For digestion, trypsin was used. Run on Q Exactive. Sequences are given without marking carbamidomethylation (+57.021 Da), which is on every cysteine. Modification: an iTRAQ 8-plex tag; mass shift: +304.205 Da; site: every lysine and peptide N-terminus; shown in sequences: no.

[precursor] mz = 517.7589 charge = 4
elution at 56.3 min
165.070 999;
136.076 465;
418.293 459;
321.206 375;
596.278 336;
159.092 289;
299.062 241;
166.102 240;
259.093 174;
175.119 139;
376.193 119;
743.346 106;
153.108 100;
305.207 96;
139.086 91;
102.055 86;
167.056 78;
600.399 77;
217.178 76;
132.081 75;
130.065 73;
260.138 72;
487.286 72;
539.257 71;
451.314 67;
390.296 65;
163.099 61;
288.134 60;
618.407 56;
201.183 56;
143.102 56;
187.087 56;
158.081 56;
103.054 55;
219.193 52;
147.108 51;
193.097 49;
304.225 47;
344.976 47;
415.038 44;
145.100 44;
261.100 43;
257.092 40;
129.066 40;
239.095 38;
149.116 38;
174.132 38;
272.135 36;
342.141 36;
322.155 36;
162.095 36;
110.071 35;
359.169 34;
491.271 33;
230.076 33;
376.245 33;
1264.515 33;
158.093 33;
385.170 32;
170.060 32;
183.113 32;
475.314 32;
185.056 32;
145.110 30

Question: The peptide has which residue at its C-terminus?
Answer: Arginine, symbol R.

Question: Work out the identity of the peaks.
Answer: 175.12: y1, 376.19: y3, 539.26: y4, 596.28: y5, 743.35: y6, 1264.52: y10, 418.29: b1, 618.41: b3, 158.09: y1-17, 272.14: y2-17, 359.17: y3-17, 600.40: b3-18, 102.06: E immonium, 136.08: Y immonium, 159.09: W immonium

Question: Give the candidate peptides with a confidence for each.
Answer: LISWYDNEFGYSNR, probability 90%

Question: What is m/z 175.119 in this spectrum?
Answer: Peak at m/z 175.119, assigned y1: the last residue (R), charge 1+.

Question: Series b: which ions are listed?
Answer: b1 and b3.

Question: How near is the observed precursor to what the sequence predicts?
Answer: The calculated m/z comes out at 517.7574, for an error of +2.9 ppm.